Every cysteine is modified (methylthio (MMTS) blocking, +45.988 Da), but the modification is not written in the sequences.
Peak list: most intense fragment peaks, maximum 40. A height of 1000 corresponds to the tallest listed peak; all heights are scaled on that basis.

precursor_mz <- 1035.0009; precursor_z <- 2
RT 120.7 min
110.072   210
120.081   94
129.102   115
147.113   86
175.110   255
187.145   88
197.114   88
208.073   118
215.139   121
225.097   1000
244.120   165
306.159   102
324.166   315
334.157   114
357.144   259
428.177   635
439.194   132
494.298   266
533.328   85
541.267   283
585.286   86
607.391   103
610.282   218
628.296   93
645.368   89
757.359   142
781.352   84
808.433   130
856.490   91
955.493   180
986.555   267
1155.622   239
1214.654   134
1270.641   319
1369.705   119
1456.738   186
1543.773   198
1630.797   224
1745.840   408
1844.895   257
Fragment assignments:
| m/z | ion |
|---|---|
| 645.368 | y6 |
| 808.433 | y7 +Y |
| 955.493 | y8 +F |
| 1155.622 | y10 +SL |
| 1270.641 | y11 +D |
| 1369.705 | y12 +V |
| 1456.738 | y13 +S |
| 1543.773 | y14 +S |
| 1630.797 | y15 +S |
| 1745.840 | y16 +D |
| 1844.895 | y17 +V |
| 225.097 | b2 +SH |
| 324.166 | b3 +V |
| 439.194 | b4 +D |
| 306.159 | b3-H2O |
| 781.352 | b8-H2O |
| 110.072 | immonium H |
| 120.081 | immonium F |
Sequence: SHVDSSSVDSLFYAAQSIR
Certainty: 0.99
Molecular formula: C89H137N25O32
Mass error: +0.5 ppm
Backbone bonds with an ion: 11 of 18
Protein: Dolichyl-diphosphooligosaccharide--protein glycosyltransferase subunit 2 (RPN2, A0A8V0ZNL3)
Location: 123-141
Order not shown by the fragments: S1-H2, S10-L11, A14-R19

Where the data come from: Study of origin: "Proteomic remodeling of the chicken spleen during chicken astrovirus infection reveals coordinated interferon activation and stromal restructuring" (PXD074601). Taxon: Gallus gallus. The sample: strain: specific-pathogen-free White Leghorn; material: spleen; time: 4 days post-infection. The sample was digested using trypsin. Acquired on Q Exactive.